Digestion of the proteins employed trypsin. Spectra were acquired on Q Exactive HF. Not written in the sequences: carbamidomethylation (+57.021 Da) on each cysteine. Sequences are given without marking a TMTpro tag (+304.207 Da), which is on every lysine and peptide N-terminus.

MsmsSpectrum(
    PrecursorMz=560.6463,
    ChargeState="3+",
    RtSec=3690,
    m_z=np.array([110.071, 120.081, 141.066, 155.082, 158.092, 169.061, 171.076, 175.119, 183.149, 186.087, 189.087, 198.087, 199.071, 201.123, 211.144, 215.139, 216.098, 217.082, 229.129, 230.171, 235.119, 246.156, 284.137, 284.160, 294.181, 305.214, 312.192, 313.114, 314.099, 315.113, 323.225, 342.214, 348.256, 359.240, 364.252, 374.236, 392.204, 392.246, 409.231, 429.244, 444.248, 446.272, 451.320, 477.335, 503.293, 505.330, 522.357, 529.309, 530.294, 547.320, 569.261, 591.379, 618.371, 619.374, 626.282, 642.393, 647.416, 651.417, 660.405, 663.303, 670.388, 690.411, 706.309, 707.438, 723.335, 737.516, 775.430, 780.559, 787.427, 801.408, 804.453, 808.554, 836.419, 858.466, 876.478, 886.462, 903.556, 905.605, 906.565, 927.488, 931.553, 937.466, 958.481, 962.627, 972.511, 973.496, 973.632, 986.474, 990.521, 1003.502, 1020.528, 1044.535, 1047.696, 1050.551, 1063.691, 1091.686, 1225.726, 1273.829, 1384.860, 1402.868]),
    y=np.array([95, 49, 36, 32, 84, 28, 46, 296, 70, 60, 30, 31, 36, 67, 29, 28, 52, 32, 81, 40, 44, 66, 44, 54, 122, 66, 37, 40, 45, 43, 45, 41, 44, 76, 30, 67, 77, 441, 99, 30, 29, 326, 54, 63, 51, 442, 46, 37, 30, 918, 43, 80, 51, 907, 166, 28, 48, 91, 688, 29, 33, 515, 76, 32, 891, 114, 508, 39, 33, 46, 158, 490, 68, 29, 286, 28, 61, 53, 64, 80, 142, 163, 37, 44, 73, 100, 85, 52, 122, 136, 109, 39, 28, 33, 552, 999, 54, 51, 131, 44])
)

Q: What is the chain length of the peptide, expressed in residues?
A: Residue count: 13.

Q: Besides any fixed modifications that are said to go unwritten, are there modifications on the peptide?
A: No.

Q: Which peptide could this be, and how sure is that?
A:
1. SLNANTDITSLAR: secure, 99%

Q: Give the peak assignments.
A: 175.119: y1, 246.156: y2, 359.240: y3, 446.272: y4, 547.320: y5, 660.405: y6, 775.430: y7, 876.478: y8, 990.521: y9, 392.246: b1, 505.330: b2, 619.374: b3, 690.411: b4, 804.453: b5, 1020.528: b7, 158.092: y1-NH3, 229.129: y2-NH3, 342.214: y3-NH3, 429.244: y4-NH3, 529.309: y5-H2O, 530.294: y5-NH3, 642.393: y6-H2O, 858.466: y8-H2O, 972.511: y9-H2O, 973.496: y9-NH3, 1044.535: y10-NH3, 787.427: b5-NH3, 1003.502: b7-NH3, 364.252: a1, 477.335: a2, 591.379: a3, 171.076: TS-H2O internal, 186.087: NA internal, 189.087: TS internal, 198.087: NT-H2O internal, 199.071: TD-H2O internal, 201.123: SL internal, 215.139: IT internal, 216.098: NT internal, 217.082: TD internal, 305.214: intact tag

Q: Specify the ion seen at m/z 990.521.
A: At m/z 990.521 the ion is y9, which denotes the last 9 residues (NTDITSLAR), charge 1+.

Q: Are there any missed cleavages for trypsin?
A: Count: 0.

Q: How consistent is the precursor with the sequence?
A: The theoretical value, m/z 560.6464, yields a relative error of -0.2 ppm.